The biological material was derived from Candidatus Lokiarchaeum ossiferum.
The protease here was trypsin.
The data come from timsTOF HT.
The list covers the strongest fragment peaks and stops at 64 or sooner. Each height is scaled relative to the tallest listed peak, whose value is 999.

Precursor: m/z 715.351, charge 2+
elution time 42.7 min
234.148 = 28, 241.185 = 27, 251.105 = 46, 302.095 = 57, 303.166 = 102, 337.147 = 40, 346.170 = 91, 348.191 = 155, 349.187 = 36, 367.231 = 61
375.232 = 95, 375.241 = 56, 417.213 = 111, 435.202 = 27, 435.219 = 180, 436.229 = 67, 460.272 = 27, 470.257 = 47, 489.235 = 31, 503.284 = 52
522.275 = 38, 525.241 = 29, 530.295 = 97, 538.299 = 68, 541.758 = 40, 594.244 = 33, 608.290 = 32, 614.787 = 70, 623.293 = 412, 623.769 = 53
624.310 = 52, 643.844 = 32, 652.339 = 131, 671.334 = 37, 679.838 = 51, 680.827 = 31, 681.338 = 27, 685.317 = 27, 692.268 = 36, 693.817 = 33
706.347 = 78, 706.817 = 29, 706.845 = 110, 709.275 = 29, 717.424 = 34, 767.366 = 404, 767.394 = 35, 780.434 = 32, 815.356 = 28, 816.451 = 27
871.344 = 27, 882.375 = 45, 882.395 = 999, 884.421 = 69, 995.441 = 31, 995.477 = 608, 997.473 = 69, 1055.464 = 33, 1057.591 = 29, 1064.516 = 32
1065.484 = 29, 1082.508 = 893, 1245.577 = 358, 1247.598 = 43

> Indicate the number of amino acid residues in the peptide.
Number of residues: 12.

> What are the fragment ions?
882.395 = y7, 1082.508 = y9, 995.477 = y8, 623.293 = y10++, 767.366 = y6, 1245.577 = y10, 435.219 = b4, 348.191 = b3, 652.339 = y5, 417.213 = b4-H2O, 706.845 = precursor-NH3++, 530.295 = b5-H2O, 375.232 = y3, 706.347 = precursor-H2O++, 538.299 = y4, 679.838 = y11++, 541.758 = y9++, 1055.464 = b9, 489.235 = y8-H2O++, 1065.484 = y9-NH3

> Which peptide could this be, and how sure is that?
1. ALYSLDDNYSIR - 0.99